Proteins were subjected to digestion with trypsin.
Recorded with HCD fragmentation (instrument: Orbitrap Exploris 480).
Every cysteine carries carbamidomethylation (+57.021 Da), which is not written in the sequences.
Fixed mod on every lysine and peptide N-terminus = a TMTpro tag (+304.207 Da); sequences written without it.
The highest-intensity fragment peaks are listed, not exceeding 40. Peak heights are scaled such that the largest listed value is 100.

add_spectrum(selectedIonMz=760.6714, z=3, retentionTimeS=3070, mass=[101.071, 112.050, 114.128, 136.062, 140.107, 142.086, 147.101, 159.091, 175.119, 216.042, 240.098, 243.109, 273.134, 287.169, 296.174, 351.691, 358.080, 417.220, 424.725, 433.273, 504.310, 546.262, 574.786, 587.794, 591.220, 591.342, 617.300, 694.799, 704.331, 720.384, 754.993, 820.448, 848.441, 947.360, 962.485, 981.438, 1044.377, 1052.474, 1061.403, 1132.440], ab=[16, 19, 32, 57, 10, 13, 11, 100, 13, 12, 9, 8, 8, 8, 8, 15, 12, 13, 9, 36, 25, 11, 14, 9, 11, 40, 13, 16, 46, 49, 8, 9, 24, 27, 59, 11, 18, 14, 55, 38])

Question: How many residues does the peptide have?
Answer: The peptide has 16 residues.

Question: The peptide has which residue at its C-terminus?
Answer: R = arginine.

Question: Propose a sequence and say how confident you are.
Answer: QASEQNWANY[Phospho]SAEQNR
ID confidence: 0.99
Alternatives: none

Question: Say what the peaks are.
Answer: 101.071 = Imm-Q; 159.091 = Imm-W; 175.119 = y1+; 216.042 = Imm-Y(ph); 243.109 = int(QN); 358.080 = int(NY[Phospho]); 417.220 = y3+; 433.273 = b1+; 504.310 = b2+; 546.262 = y4+; 591.342 = b3+; 617.300 = y5+; 704.331 = y6+; 720.384 = b4+; 754.993 = prec-NH3+++; 820.448 = a5+; 848.441 = b5+; 947.360 = y7+; 962.485 = b6+; 1044.377 = y8-NH3+; 1061.403 = y8+; 1132.440 = y9+

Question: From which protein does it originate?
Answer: Gap junction alpha-1 protein (GJA1, P17302), residues 304 to 319.

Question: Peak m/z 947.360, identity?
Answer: m/z 947.360 is identified as y7+, representing the last 7 residues (YSAEQNR), charge 1+.